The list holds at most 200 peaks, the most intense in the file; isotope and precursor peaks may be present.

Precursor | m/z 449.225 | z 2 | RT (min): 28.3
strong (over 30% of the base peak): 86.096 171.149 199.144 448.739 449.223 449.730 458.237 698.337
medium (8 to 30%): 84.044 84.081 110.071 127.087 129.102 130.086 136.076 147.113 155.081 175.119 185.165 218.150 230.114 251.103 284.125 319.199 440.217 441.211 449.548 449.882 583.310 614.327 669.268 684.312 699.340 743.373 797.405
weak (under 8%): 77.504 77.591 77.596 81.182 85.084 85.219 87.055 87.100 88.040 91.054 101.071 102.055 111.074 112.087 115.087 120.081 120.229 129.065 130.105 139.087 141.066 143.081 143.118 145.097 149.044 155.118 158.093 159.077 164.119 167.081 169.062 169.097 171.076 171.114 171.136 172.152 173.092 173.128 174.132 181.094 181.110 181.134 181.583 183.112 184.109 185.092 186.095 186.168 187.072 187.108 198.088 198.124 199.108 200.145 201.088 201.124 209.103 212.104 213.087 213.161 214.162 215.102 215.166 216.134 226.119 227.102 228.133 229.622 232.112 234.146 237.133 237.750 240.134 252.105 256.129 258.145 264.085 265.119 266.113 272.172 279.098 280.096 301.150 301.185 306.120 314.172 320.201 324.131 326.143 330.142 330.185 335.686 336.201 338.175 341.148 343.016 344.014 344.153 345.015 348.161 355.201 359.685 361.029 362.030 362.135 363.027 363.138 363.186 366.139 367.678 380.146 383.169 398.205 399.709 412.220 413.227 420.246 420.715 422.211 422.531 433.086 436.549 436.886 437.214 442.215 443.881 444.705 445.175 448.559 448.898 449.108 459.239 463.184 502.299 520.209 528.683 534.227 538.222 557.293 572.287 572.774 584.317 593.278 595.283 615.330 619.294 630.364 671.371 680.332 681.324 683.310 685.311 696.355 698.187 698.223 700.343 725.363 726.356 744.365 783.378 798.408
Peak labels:
- 84.044: imm(E-H2O)
- 102.055: imm(E)
- 112.087: imm(R-NH3)
- 127.087: a2
- 155.081: b2
- 158.093: y1-NH3
- 175.119: y1
- 229.622: y4²⁺
- 256.129: a3
- 266.113: b3-H2O
- 284.125: b3
- 341.148: b4
- 344.153: y3-NH3
- 363.186: y7-H2O²⁺
- 412.220: a5
- 413.227: a5+i
- 420.715: y8²⁺
- 440.217: b5
- 441.211: y4-NH3
- 442.215: y4-NH3+i
- 449.223: precursor²⁺
- 458.237: y4
- 459.239: y4+i
- 614.327: y6
- 615.330: y6+i
- 725.363: y7-H2O
- 743.373: y7
Interpretation: GPEGVPGER, 99%
Cleavages seen: 6 of 8 | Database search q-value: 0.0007 | Source protein: Collagen alpha-1(XXVIII) chain (COL28A1, Q2UY09) | Position in protein: 392-400 | Neutral mass: 896.435 Da | Order taken from the database: P6-E8

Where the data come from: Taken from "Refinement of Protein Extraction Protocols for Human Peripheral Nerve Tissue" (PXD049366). The sample was obtained from Homo sapiens. The sample: material: sural nerve tissue, fresh frozen; extract: RIPA buffer then 8 M urea, Bullet Blender; dose: 10000 µg tissue. Digestion protease: trypsin. Instrument = Orbitrap Eclipse; fragmentation = HCD.